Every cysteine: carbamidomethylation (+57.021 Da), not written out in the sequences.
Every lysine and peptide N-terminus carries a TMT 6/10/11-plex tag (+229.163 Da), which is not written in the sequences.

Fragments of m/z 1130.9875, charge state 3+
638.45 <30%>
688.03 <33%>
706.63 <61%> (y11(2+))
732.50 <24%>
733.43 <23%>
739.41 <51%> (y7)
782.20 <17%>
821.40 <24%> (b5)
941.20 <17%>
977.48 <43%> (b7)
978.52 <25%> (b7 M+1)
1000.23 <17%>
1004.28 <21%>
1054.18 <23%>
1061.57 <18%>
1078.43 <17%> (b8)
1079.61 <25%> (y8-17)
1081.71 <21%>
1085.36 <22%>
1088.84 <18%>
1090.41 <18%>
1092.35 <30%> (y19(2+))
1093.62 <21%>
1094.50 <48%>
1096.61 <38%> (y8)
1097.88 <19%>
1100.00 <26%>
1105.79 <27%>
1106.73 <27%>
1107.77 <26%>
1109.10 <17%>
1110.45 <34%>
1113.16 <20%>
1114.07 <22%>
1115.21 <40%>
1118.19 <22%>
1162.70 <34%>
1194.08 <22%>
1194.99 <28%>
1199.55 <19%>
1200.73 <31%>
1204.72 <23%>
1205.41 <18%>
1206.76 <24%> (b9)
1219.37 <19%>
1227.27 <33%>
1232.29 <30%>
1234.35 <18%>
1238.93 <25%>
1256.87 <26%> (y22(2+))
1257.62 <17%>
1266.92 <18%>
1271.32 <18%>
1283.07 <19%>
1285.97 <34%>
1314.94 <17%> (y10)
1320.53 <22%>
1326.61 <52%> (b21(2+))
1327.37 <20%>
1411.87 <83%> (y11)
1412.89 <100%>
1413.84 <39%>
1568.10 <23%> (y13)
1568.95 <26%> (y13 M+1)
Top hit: YVSLEGVTQSVAVFLGVPFAKPPLGSLR selected as M+1
Reliability: favoured, 80%
Other possibilities: none

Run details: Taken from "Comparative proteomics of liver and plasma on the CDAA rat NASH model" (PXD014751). Species sampled: Rattus norvegicus. Recorded for this sample: strain: Han Wistar (RjHan:WI); time: 12 weeks on diet; diet: CDAA and CSAA animals mixed in one TMT plex. The protease used was trypsin. Fragmentation was carried out by CID, with Orbitrap Fusion Lumos as the instrument. The fragment scans are low resolution (about ±0.5 m/z).